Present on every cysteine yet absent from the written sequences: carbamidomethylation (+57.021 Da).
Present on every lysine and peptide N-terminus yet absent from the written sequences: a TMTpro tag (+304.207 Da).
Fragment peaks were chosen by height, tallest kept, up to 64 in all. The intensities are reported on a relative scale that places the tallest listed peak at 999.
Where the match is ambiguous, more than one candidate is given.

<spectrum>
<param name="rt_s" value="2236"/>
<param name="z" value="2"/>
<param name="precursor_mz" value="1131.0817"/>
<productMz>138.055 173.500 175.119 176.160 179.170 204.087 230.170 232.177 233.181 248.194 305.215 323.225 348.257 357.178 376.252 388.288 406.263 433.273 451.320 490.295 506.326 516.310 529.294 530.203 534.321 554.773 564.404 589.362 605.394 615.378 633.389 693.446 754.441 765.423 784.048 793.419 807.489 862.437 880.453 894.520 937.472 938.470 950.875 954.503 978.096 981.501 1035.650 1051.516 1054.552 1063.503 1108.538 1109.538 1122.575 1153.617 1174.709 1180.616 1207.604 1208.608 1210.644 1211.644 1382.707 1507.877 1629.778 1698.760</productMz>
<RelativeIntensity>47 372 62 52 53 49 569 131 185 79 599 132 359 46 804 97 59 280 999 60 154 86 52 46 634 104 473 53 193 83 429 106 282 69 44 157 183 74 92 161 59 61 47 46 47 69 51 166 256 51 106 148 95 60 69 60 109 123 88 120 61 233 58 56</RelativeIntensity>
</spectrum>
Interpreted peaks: 305.215 [intact tag]; 348.257 [a1]; 357.178 [internal NEL]; 376.252 [b1]; 433.273 [b2]; 451.320 [y1]; 506.326 [a3]; 516.310 [b3-H2O]; 534.321 [b3]; 564.404 [y2]; 605.394 [a4]; 615.378 [b4-H2O]; 633.389 [b4]; 693.446 [y3]; 765.423 [a5]; 793.419 [b5]; 807.489 [y4]; 862.437 [b6-H2O]; 880.453 [b6]; 894.520 [y5]; 937.472 [b7]; 938.470 [b7 isotope]; 1051.516 [b8]; 1054.552 [y6]; 1108.538 [b9]; 1122.575 [precursor-NH3 2+]; 1153.617 [y7]; 1207.604 [b10]; 1208.608 [b10 isotope]; 1210.644 [y8]; 1211.644 [y8 isotope]
Possible peptides:
* AGTVCSGNGVCSNELK (0.99)
Modifications: only the fixed ones | Molecular formula: C80[13C]14H159N23[15N]4O32S2 | Calculated mass: 2260.1437 Da | Precursor error: +2.3 ppm

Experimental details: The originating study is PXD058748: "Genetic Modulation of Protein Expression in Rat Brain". Sample from Rattus norvegicus. Experimental condition: material: whole brain. The proteins had been digested by trypsin. MS/MS on Orbitrap Fusion, fragmentation by HCD.